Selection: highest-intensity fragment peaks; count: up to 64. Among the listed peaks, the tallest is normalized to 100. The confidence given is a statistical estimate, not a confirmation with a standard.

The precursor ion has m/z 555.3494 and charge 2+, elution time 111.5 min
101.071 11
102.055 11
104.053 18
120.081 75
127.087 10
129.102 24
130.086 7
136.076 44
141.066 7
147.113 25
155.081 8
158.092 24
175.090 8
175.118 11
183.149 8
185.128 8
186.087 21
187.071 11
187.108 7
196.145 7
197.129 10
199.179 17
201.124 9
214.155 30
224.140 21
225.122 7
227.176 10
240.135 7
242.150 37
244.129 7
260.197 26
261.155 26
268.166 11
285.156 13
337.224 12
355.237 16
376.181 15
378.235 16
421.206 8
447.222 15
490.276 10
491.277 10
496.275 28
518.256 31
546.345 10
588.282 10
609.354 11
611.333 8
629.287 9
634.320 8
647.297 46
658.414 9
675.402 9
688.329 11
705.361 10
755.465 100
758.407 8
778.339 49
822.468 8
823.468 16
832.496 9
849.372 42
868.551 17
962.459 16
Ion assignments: {"101.071": "a1", "129.102": "y1-H2O", "130.086": "y1-NH3", "147.113": "y1", "214.155": "a2", "224.140": "b2-H2O", "225.122": "b2-NH3", "242.150": "b2", "260.197": "y2", "268.166": "internal IPG", "337.224": "b3-H2O", "355.237": "b3", "378.235": "y7^2", "496.275": "internal PGILD", "546.345": "precursor-H2O^2", "658.414": "y6", "755.465": "y7", "832.496": "b8-H2O", "868.551": "y8"}
Interpretation: QLIPGILDIK (confidence 99%)
Theoretical neutral mass: 1108.6856 Da
Intensity explained: 36%
Cleavages seen: 5 of 9
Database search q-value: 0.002
Measured neutral mass: 1108.684 Da
Order taken from the database: Q1-L2, G5-D8
Probably mixed in: NAVSVYALAMEAADGGK [z=3] - b2 186.087, y3 261.155, b3 285.156, y4 376.181, y5 447.222, y6 518.256, b6 634.320, y7 647.297, b7 705.361, y8 778.339, y9 849.372, y10 962.459

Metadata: Proteins were digested with trypsin. Acquisition: HCD on Orbitrap Exploris 480.